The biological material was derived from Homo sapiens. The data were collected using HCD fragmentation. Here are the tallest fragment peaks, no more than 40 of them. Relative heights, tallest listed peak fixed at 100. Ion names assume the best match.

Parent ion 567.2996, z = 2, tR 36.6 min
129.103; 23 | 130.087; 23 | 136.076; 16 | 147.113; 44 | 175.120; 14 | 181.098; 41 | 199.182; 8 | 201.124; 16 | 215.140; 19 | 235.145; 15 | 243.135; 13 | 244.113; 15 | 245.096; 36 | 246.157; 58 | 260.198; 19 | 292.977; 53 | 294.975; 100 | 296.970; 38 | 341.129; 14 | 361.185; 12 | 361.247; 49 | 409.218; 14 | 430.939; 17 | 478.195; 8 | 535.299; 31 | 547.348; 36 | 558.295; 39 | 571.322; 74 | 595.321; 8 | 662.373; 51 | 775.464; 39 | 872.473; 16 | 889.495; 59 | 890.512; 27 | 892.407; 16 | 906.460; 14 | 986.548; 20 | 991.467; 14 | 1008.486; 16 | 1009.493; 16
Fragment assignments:
147.11	y(1)
260.20	y(2)
361.25	y(3)
547.35	y(5)
662.37	y(6)
775.46	y(7)
889.50	y(8)
986.55	y(9)
245.10	b(2)
129.10	y(1)-H2O
130.09	y(1)-NH3
872.47	y(8)-NH3
181.10	b(2)-CH4SO
341.13	b(3)-H2O
535.30	prec-CH4SO++
558.30	prec-H2O++
Candidate: M[+15.9949]PNLDSVTLK
Assignment confidence: confident, 99%
Mods: oxidation on M1
Theoretical neutral mass: 1132.5798 Da
Precursor mass error: +4.3 ppm
Explained intensity: 47%
Source protein: Conserved oligomeric Golgi complex subunit 6 (COG6, Q9Y2V7)
Position in protein: 570-579
Organism: Homo sapiens
Neutral mass: 1132.585 Da
Order not shown by the fragments: S6-V7